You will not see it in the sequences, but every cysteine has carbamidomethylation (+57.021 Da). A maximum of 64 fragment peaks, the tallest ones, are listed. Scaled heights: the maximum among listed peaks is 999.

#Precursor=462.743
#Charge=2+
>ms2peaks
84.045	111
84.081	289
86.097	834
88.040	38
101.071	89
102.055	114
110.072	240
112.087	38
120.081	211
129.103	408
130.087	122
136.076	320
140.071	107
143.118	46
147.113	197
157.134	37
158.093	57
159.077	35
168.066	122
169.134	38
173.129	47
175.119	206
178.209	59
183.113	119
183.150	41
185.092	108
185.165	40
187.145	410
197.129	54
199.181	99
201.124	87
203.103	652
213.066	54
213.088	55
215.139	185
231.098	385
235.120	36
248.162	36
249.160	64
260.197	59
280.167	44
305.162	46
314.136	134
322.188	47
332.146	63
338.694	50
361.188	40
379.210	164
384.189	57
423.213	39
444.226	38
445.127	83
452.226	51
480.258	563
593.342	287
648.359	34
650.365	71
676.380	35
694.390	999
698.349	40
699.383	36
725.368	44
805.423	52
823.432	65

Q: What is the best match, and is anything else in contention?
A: {"TTEM(+15.99)VSLK": 0.90}

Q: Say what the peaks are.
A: {"imm(E-H2O)": 84.045, "imm(K-NH3)": 84.081, "imm(L/I)": 86.097, "imm(E)": 102.055, "y1-H2O": 129.103, "y1-NH3": 130.087, "y1": 147.113, "b2-H2O": 185.092, "b2": 203.103, "y4-NH3^2+": 215.139, "y2": 260.197, "b3-H2O": 314.136, "b3": 332.146, "y7": 823.432}